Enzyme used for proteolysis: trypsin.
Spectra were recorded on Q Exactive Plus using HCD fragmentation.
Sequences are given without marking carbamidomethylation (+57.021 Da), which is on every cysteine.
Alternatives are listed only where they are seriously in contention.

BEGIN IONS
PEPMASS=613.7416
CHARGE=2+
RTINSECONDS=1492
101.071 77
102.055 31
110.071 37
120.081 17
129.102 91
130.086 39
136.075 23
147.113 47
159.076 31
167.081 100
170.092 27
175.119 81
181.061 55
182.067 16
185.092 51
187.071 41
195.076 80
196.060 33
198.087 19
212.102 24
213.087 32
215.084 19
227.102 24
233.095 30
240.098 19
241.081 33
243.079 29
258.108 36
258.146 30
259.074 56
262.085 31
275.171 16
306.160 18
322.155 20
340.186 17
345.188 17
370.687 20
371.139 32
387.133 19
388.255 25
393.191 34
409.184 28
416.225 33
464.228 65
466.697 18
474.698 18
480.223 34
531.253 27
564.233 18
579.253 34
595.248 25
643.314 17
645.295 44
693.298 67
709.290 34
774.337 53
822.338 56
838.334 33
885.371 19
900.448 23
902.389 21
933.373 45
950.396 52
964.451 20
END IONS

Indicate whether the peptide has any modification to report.
Yes. Modification(s): oxidation on M2.

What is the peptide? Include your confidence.
* EM[+15.9949]QENDASMR, near certain

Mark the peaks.
| m/z | ion |
|---|---|
| 175.119 | y1 |
| 306.160 | y2 |
| 393.191 | y3 |
| 464.228 | y4 |
| 579.253 | y5 |
| 693.298 | y6 |
| 822.338 | y7 |
| 950.396 | y8 |
| 933.373 | y8-NH3 |
| 466.697 | y8-H2O^2+ |
| 213.087 | b2-CH4SO |
| 259.074 | b2-H2O |
| 387.133 | b3-H2O |
| 102.055 | a1 |
| 101.071 | imm. Q |